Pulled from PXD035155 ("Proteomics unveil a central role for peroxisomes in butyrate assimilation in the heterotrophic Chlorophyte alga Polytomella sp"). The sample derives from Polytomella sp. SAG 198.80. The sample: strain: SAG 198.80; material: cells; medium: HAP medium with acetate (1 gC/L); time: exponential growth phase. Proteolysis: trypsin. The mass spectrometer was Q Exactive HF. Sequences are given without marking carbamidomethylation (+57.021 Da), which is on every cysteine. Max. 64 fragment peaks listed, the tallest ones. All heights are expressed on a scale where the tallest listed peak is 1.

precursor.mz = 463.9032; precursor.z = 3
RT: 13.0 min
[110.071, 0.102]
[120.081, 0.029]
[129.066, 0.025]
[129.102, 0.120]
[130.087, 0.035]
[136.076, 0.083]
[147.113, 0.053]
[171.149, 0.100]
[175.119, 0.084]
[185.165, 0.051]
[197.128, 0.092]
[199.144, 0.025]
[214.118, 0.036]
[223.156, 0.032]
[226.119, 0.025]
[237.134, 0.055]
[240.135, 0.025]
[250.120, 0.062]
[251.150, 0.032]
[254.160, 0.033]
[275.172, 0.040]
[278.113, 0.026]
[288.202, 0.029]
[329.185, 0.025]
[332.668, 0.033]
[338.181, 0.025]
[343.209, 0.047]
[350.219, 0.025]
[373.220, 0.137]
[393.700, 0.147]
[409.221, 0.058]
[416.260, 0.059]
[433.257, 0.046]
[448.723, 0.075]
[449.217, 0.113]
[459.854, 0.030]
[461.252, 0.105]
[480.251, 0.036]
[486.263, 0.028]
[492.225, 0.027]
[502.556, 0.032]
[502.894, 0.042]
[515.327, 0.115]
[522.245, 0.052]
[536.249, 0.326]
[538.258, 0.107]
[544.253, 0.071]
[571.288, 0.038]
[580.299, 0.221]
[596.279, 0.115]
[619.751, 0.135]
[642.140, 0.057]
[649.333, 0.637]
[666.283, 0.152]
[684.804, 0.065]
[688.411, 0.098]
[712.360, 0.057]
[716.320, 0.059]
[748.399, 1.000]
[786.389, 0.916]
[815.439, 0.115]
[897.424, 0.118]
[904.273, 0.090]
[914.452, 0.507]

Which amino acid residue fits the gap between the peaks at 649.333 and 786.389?
A residue mass of 137.059, that of histidine (H), matches the observed gap of 137.056.

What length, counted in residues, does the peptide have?
11 residues.

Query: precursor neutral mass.
Using (m/z − 1.00728) × 3, the mass is 1388.688 Da.

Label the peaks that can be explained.
175.119: y1 +R, 373.220: y3 +PT, 536.249: y4 +M[+31.9898], 649.333: y5 +L, 786.389: y6 +H, 393.700: y6++, 914.452: y7 +Q, 596.279: y9++ +NY, 199.144: b2 +VV, 897.424: y7-NH3, 448.723: y7-H2O++, 449.217: y7-NH3++, 171.149: a2, 214.118: int VN, 223.156: int HL-CO, 250.120: int NY-CO, 251.150: int HL, 278.113: int NY, 110.071: imm(H), 136.076: imm(Y)

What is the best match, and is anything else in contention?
{"VVNYQHLM[+31.9898]PTR": "90%"}